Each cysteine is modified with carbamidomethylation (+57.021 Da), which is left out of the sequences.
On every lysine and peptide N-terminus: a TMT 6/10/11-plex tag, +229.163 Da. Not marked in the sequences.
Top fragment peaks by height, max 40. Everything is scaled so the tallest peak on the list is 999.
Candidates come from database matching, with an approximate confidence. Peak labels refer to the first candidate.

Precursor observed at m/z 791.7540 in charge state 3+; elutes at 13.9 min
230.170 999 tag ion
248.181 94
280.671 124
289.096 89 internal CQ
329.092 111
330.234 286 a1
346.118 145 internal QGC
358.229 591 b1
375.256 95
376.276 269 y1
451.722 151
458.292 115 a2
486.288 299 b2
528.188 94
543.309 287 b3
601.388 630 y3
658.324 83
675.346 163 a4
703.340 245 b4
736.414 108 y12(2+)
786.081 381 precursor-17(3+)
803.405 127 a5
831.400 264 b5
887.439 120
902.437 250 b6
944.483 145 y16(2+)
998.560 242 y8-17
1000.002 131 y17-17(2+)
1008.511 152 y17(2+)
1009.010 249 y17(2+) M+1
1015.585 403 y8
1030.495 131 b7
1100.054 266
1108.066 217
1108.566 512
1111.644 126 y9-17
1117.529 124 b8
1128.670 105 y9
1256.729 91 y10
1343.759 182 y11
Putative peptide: QQGCQAQSQLGGGSRPQK - high, 99%
Chemical formula: C91[13C]8H167N31[15N]2O32S
Monoisotopic mass: 2372.2385 Da
Protein: DNA-binding protein SMUBP-2 (Ighmbp2, Q9EQN5)
Precursor neutral mass: 2372.240 Da

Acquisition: Sample: Rattus norvegicus. Recorded for this sample: material: whole brain. Digestion enzyme: trypsin. Mass spectrometer Orbitrap Fusion, fragmentation HCD.